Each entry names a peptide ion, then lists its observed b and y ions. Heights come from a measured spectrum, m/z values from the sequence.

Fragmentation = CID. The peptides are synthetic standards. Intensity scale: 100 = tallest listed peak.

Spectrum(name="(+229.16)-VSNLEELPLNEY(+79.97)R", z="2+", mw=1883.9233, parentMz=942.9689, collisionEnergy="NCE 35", masses=[329.239,416.271,418.149,530.314,547.191,557.252,643.398,661.234,678.316,735.337,772.440,774.318,778.853,871.371,901.483,984.455,1014.567,1111.620,1113.498,1224.704,1242.540,1338.747,1355.624,1467.789,1469.667,1556.699,1710.819], heights=[11,3,14,15,3,2,16,11,4,2,29,8,4,100,81,34,75,3,7,19,7,7,10,14,9,18,7], ion=["b1","b2","y2","b3","y3","y8²⁺","b4","y4","y10²⁺","y11²⁺","b5","y5","y12²⁺","y6","b6","y7","b7","b8","y8","b9","y9","b10","y10","b11","y11","y12","b12"])

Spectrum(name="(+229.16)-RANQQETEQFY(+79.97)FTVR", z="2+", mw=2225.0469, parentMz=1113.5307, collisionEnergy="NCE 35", masses=[375.235,386.271,457.308,520.734,522.303,529.283,571.351,585.255,593.804,635.779,657.834,699.410,700.300,731.368,764.329,765.333,827.469,828.359,852.883,885.380,912.402,926.417,956.511,976.941,1026.475,1040.460,1057.559,1169.503,1186.601,1270.550,1314.660,1399.593,1461.728,1527.652,1655.710,1704.758,1769.753,1840.790,1851.826,1952.874], heights=[6,13,8,1,9,3,19,7,4,2,6,22,11,19,4,25,37,25,14,10,35,18,100,30,47,22,73,20,76,49,27,7,21,3,6,14,9,23,15,5], ion=["y3","b1","b2","y7²⁺","y4","b7²⁺","b3","y8²⁺","b8²⁺","y9²⁺","b9²⁺","b4","y10²⁺","b10²⁺","y11²⁺","y5","b5","y12²⁺","b11²⁺","y13²⁺","y6","b12²⁺","b6","b13²⁺","b14²⁺","y7","b7","y8","b8","y9","b9","y10","b10","y11","y12","b11","y13","y14","b12","b13"])

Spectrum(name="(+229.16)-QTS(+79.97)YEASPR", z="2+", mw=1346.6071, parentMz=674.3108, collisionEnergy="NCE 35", masses=[272.172,358.229,359.204,430.241,445.176,459.276,559.283,722.347,789.338,889.345,918.381,989.418,990.393,1076.450,1173.503], heights=[36,22,28,100,2,13,15,82,1,7,44,30,14,10,6], ion=["y2","b1","y3","y4","y7²⁺","b2","y5","y6","b4","y7","b5","b6","y8","b7","b8"])

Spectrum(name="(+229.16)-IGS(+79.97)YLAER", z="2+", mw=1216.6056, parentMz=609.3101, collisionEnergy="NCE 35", masses=[175.119,304.162,326.177,343.254,375.199,400.276,488.283,567.274,651.346,730.337,843.422,875.366,914.459,1043.501], heights=[9,20,2,13,31,5,20,13,100,6,40,8,23,28], ion=["y1","y2","y5²⁺","b1","y3","b2","y4","b3","y5","b4","b5","y7","b6","b7"])